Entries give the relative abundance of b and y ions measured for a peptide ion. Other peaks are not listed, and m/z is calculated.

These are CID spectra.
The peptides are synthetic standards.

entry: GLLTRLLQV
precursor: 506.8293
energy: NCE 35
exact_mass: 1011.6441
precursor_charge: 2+
171.113: 20 = b2
246.145: 200 = y2
284.197: 30 = b3
359.229: 70 = y3
384.261: 60 = b7++
385.245: 30 = b4
421.777: 140 = y7++
448.290: 1000 = b8++
472.313: 40 = y4
541.346: 80 = b5
628.414: 40 = y5
654.430: 140 = b6
729.462: 110 = y6
767.514: 600 = b7
842.546: 70 = y7
895.572: 90 = b8

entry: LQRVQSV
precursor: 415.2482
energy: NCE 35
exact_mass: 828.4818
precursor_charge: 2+
205.118: 510 = y2
242.150: 210 = b2
249.163: 10 = b4++
313.193: 100 = b5++
333.177: 120 = y3
356.709: 500 = b6++
358.706: 50 = y6++
398.251: 310 = b3
432.245: 40 = y4
497.319: 270 = b4
588.346: 540 = y5
625.378: 1000 = b5
712.410: 150 = b6
716.405: 110 = y6

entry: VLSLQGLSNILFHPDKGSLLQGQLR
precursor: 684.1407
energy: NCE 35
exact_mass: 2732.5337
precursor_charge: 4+
213.160: 10 = b2
300.192: 20 = b3
367.224: 10 = y10+++
413.276: 10 = b4
473.283: 20 = y4
541.334: 40 = b5
570.321: 20 = y15+++
601.342: 20 = y5
646.030: 30 = y17+++
656.373: 30 = y12++
675.041: 130 = y18+++
711.440: 10 = b7
712.736: 60 = y19+++
724.902: 20 = y13++
731.743: 520 = y20+++
774.429: 340 = y21+++
798.472: 20 = b8
812.124: 120 = y22+++
841.134: 1000 = y23+++
854.978: 20 = y15++
878.829: 30 = y24+++
1012.058: 20 = y18++

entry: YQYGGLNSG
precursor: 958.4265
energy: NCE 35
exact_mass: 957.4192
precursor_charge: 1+
292.129: 30 = b2
447.220: 20 = y5
455.193: 30 = b3
504.241: 170 = y6
512.214: 40 = b4
569.235: 80 = b5
667.305: 1000 = y7
682.320: 480 = b6
795.363: 30 = y8
796.362: 400 = b7
883.394: 460 = b8

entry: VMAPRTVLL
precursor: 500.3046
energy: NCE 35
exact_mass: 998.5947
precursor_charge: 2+
231.116: 370 = b2
245.186: 170 = y2
278.157: 10 = b5++
302.153: 230 = b3
328.681: 10 = b6++
344.254: 20 = y3
378.215: 90 = b7++
385.250: 210 = y7++
399.206: 60 = b4
434.757: 600 = b8++
445.302: 20 = y4
450.770: 110 = y8++
555.307: 20 = b5
656.355: 10 = b6
698.456: 530 = y6
755.423: 300 = b7
769.493: 1000 = y7
868.507: 290 = b8
900.534: 30 = y8

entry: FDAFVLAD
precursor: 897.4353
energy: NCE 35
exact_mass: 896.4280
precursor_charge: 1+
318.166: 40 = y3
334.140: 30 = b3
417.234: 30 = y4
481.208: 20 = b4
564.303: 20 = y5
580.277: 260 = b5
635.340: 20 = y6
693.361: 550 = b6
764.398: 1000 = b7

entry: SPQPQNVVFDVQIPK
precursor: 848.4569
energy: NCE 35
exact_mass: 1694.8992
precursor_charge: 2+
244.166: 59 = y2
313.151: 59 = b3
357.250: 44 = y3
410.203: 44 = b4
473.274: 15 = y8++
485.308: 279 = y4
538.262: 74 = b5
579.830: 59 = y10++
584.377: 206 = y5
643.859: 29 = y11++
652.305: 59 = b6
692.385: 382 = y12++
699.404: 162 = y6
751.373: 162 = b7
756.414: 1000 = y13++
804.941: 794 = y14++
945.540: 397 = y8
997.510: 74 = b9
1044.609: 118 = y9
1112.537: 191 = b10
1158.652: 118 = y10
1211.605: 338 = b11
1286.710: 177 = y11
1339.664: 103 = b12
1383.763: 618 = y12
1452.748: 250 = b13
1511.822: 353 = y13